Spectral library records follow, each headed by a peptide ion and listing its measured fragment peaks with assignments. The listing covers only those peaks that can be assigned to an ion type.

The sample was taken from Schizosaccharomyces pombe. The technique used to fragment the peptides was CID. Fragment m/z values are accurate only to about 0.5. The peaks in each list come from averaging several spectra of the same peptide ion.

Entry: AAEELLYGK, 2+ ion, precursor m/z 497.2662
-----
204.30(16.9) [y2]
367.10(68.8) [y3]
383.10(6.2) [b4-18]
401.30(7.6) [b4]
426.10(18.2) [y7^2]
461.60(13.4) [y8^2]
488.20(100.0) [precursor-18^2]
514.30(18.9) [b5]
593.40(21.7) [y5]
609.30(7.6) [b6-18]
627.30(39.0) [b6]
722.40(27.7) [y6]
790.20(26.8) [b7]
851.40(63.0) [y7]
852.30(5.6) [y7 13C]
-----
Confidence in the match: 0.99